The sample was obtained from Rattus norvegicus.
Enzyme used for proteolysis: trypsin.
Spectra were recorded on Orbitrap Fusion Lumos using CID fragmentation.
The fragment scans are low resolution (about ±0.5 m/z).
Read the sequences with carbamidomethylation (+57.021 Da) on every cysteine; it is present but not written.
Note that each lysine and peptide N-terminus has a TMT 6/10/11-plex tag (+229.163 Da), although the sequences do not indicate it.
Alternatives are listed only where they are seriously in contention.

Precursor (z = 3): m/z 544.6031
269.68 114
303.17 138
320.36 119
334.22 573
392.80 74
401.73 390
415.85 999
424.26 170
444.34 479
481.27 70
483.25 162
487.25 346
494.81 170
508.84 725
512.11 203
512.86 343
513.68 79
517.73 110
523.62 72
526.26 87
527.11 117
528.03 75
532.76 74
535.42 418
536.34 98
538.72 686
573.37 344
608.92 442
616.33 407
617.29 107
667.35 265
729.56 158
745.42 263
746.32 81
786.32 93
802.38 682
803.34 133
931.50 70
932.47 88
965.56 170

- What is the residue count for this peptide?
  13 amino acid residues.

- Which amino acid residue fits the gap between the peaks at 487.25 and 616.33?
  Peak-to-peak difference 129.08; matches glutamate (E), residue mass 129.04.

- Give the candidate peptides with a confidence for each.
  1. GHGGEYGEEALQR	firm, 99%

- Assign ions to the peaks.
  269.68 = b4^2, 303.17 = y2, 334.22 = b5^2, 392.80 = y7-H2O^2, 401.73 = y7^2, 415.85 = b6^2, 424.26 = b2, 444.34 = b7^2, 481.27 = b3, 483.25 = y8^2, 487.25 = y4, 508.84 = b8^2, 538.72 = precursor-H2O^3, 573.37 = b9^2, 608.92 = b10^2, 616.33 = y5, 617.29 = y5 13C, 667.35 = b5, 729.56 = b12^2, 745.42 = y6, 746.32 = y6 13C, 802.38 = y7, 803.34 = y7 13C, 965.56 = y8

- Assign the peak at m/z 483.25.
  Identity of m/z 483.25: y8^2 - the last 8 residues (YGEEALQR), charge 2+.